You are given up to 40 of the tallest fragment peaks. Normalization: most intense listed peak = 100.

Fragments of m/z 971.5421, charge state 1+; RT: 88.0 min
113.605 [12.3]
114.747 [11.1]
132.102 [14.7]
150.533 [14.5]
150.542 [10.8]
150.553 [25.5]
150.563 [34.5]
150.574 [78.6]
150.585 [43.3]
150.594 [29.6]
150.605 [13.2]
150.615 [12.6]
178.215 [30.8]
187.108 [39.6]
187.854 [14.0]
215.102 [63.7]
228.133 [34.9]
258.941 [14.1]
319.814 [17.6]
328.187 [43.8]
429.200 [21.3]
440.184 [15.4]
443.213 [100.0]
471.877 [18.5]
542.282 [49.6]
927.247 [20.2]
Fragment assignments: b4 at 443.213, b2 at 215.102, b5 at 542.282, b3 at 328.187, a2 at 187.108, y1 at 132.102
Best match: DVIDVVQAL (prob. 95%)
Modifications: none
Chemical formula: C43H74N10O15
Calculated monoisotopic mass: 970.5335 Da
Share of listed intensity explained: 40%
Bond coverage: 5 of 8
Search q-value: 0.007
Taxon: Homo sapiens
Precursor neutral mass: 970.535 Da

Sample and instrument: Material from Homo sapiens was analysed. Experimental condition: extract: HLA-I bound peptides (immunoprecipitation). A protease was not used on the sample before the peptides were measured. Instrument: Orbitrap Fusion Lumos, HCD.